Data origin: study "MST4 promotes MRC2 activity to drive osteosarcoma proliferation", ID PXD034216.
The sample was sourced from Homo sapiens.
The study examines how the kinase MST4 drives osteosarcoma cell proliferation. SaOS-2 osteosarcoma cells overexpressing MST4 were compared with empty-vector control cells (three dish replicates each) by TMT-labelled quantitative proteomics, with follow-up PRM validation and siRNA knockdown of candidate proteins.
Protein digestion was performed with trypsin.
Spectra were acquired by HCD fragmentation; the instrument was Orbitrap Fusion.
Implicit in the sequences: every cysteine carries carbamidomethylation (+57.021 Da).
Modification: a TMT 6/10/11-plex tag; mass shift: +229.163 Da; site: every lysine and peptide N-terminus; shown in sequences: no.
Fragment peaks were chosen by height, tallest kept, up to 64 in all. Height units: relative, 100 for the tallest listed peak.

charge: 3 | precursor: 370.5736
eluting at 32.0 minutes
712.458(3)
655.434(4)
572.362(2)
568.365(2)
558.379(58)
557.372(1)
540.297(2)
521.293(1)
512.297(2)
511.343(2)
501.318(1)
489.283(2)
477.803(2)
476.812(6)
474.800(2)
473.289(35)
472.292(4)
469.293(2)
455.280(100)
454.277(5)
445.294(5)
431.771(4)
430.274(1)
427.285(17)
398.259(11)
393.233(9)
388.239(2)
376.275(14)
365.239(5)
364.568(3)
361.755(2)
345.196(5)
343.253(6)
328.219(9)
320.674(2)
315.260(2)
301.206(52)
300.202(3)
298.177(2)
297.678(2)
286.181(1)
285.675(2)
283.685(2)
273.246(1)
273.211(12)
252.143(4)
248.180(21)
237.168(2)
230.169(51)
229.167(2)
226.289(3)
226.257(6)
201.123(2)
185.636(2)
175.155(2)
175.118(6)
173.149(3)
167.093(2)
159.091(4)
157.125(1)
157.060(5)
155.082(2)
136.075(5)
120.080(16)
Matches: {"APGPLS(-h2o)K": "fairly confident"}
Modified residues: dehydration on S6; Monoisotopic mass: 1108.7010 Da; Precursor mass error: -1.8 ppm; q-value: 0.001; Protein's organism: Homo sapiens; Neutral mass: 1108.699 Da; Order taken from the database: none
Peak identities:
  376.275 y(1)
  445.294 y(2)
  558.379 y(3)
  655.434 y(4)
  328.219 y(4)^2
  712.458 y(5)
  301.206 b(1)
  398.259 b(2)
  455.280 b(3)
  273.211 a(1)
  427.285 a(3)
  364.568 p-H2O^3
  155.082 int(PG)
  230.169 tag ion